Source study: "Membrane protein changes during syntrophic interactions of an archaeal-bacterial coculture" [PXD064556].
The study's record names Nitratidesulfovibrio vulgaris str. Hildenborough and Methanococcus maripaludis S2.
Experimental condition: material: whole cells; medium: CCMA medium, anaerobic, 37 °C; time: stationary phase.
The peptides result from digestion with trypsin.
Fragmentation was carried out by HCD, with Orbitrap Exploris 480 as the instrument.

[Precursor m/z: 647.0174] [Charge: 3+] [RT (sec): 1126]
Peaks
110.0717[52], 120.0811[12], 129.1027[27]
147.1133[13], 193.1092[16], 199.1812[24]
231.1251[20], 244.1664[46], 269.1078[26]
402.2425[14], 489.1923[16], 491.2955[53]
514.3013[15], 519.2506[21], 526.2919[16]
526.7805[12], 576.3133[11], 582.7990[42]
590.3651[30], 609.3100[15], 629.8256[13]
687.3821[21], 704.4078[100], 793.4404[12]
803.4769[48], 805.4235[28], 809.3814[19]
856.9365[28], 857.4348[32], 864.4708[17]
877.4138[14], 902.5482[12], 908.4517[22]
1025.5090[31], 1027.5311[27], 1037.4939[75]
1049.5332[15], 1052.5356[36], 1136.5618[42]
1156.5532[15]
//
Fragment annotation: 110.0717 immonium H; 129.1027 y1-18; 147.1133 y1; 199.1812 a2; 402.2425 y7(2+); 491.2955 y4; 519.2506 b9(2+); 590.3651 y5; 609.3100 b11-18(2+); 687.3821 y6-17; 704.4078 y6; 803.4769 y7; 809.3814 b7; 856.9365 y15(2+); 857.4348 y15(2+) 13C; 902.5482 y8; 908.4517 b8; 1037.4939 b9; 1136.5618 b10
Ranking:
1) LLSNHDEVEVVNVTSRK	99%
Elemental formula: C82H139N25O29 | Calculated monoisotopic mass: 1938.0171 Da | Error: +6.9 ppm | Intensity explained: 59% | Bonds covered: 9 of 16 | From protein: N-acetyl-gamma-glutamyl-phosphate reductase (argC, Q6M102) | Organism: Methanococcus maripaludis
Probably co-isolated: HMGYPVFNSNK (2+, m/z 647.31): 269.1078 b2; 489.1923 b4; 805.4235 y7; 1025.5090 y9; 1156.5532 y10